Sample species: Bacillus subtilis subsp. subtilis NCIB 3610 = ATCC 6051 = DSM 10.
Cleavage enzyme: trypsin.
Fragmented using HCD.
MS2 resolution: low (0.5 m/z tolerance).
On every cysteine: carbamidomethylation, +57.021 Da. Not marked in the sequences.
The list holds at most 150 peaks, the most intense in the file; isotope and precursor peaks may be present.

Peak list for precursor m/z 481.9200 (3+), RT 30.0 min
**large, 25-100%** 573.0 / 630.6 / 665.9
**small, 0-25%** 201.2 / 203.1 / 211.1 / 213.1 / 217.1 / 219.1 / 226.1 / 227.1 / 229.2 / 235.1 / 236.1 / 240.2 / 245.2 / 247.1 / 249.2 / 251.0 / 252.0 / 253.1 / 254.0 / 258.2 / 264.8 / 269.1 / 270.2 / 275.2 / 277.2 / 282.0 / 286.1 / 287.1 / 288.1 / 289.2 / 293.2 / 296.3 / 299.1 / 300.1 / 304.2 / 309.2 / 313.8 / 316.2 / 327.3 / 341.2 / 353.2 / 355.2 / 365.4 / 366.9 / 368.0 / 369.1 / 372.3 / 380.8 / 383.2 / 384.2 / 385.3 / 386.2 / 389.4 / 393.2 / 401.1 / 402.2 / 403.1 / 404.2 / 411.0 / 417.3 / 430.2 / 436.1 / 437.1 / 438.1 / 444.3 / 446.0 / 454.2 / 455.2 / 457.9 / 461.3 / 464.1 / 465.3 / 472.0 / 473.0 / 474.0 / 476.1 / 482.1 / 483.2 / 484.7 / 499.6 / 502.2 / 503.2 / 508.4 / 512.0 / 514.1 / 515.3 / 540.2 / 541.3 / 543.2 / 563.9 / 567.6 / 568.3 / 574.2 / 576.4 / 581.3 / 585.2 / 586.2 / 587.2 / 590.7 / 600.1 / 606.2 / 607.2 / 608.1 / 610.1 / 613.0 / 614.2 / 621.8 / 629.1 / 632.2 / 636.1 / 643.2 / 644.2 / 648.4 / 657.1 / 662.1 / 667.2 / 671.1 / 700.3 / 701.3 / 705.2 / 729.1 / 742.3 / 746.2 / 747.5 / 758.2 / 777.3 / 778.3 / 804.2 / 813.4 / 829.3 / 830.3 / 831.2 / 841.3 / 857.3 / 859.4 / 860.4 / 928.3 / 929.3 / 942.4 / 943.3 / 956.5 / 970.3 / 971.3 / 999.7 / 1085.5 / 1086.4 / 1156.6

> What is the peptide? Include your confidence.
IADERLDEVVER
Reliability: 99%

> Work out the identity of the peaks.
y(2)-NH3 at 287.1, y(2) at 304.2, y(3) at 403.1, y(3) iso1 at 404.2, y(4) at 502.2, y(4) iso1 at 503.2, y(8)++ at 508.4, y(9)++ at 573.0, y(10)++ at 630.6, y(11)++ at 665.9, y(6) at 746.2, y(7) at 859.4, y(7) iso1 at 860.4

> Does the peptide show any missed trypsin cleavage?
1, on the C-terminal side of R5.

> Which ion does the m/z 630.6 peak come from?
The ion observed at m/z 630.6 is y(10)++. It represents the last 10 residues (DERLDEVVER), charge 2+.

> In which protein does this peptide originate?
Uncharacterized ABC transporter ATP-binding protein YdbJ (ydbJ, P96605), residues 109 to 120.